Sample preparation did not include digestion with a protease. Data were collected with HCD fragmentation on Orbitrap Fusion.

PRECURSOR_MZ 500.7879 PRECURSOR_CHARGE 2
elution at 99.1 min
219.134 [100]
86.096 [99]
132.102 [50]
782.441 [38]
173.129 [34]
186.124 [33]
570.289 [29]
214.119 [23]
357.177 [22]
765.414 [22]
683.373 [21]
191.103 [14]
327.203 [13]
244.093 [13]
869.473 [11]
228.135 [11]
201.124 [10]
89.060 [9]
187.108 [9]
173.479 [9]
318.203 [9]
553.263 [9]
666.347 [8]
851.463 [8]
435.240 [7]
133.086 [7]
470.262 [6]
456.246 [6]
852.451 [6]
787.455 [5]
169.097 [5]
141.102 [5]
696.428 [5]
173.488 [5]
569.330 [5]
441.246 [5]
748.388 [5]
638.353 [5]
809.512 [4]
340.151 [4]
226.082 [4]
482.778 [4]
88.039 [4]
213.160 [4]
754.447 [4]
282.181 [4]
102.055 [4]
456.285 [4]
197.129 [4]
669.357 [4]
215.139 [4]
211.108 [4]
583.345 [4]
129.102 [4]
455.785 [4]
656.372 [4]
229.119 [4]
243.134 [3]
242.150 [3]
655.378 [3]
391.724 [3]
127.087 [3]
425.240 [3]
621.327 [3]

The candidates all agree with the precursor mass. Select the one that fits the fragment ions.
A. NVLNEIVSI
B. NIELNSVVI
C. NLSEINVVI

A: NVLNEIVSI.

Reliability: very strong
Annotation: 86.096 is Imm-L/I, 102.055 is Imm-E, 132.102 is y1, 169.097 is internal VS-18, 186.124 is a2, 187.108 is internal VS, 201.124 is y2-18, 213.160 is internal VL, 214.119 is b2, 215.139 is internal EI-28, 219.134 is y2, 226.082 is internal NE-18, 228.135 is internal LN, 243.134 is internal EI, 244.093 is internal NE, 318.203 is y3, 327.203 is b3, 357.177 is internal LNE, 441.246 is b4, 456.246 is internal VLNE, 470.262 is internal LNEI, 553.263 is b5-17, 570.289 is b5, 655.378 is a6, 666.347 is b6-17, 683.373 is b6, 754.447 is a7, 765.414 is b7-17, 782.441 is b7, 787.455 is y7, 851.463 is b8-18, 852.451 is b8-17, 869.473 is b8